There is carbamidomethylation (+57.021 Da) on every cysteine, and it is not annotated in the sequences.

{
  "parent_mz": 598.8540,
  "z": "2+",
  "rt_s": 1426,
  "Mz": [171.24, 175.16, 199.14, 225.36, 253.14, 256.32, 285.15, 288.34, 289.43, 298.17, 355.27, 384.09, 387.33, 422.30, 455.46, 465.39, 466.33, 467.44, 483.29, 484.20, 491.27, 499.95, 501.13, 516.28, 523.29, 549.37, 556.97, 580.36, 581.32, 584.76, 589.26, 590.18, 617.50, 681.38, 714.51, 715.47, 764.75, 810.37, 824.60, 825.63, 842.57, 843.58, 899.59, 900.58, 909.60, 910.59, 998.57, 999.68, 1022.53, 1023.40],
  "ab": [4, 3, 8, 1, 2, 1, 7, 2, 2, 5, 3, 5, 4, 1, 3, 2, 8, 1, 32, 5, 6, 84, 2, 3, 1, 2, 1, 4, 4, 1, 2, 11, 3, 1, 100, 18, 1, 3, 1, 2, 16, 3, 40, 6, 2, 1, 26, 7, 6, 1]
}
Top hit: VVVGQPTEVIR (99%)
PTMs: none | Precursor error: +0.8 ppm | Matched intensity: 90% | Cleavages seen: 10 of 10 | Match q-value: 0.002 | Measured neutral mass: 1195.693 Da | Residues whose order the peaks leave open: none
Ions assigned: y(1)+ = 175.16, y(2)+ = 288.34, y(3)+ = 387.33, y(4)+ = 516.28, y(5)+ = 617.50, y(6)+ = 714.51, y(7)+ = 842.57, y(8)+ = 899.59, y(9)+ = 998.57, y(9)++ = 499.95, y(10)++ = 549.37, b(2)+ = 199.14, b(3)+ = 298.17, b(4)+ = 355.27, b(5)+ = 483.29, b(6)+ = 580.36, b(7)+ = 681.38, b(8)+ = 810.37, b(9)+ = 909.60, b(10)+ = 1022.53, b(5)-NH3+ = 466.33, a(2)+ = 171.24, p-H2O++ = 590.18, b(5)-NH3+ M+1 = 467.44, b(5)+ M+1 = 484.20, y(6)+ M+1 = 715.47, y(7)+ M+1 = 843.58, y(8)+ M+1 = 900.58, b(9)+ M+1 = 910.59, y(9)+ M+1 = 999.68, b(10)+ M+1 = 1023.40

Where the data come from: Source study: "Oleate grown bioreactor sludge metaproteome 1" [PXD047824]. Shotgun metaproteomics and 16S rRNA gene sequencing were used to identify pathways and key microorganisms in anaerobic conversion of long-chain fatty acids by bioreactor sludge communities. Communities degrading saturated (stearate) and unsaturated (oleate) fatty acids were compared; this dataset holds gel fractions of the oleate-grown sludge. Recorded for this sample: organism: bioreactor sludge microbial community; material: anaerobic bioreactor sludge; treatment: oleate (C18:1); medium: oleate; extract: SDS-PAGE gel fraction, trypsin digest; method: nanoLC-MS/MS, LTQ-Orbitrap. The digesting enzyme was trypsin. Acquired with CID fragmentation. Fragments were measured at unit resolution, so match them within 0.5 m/z.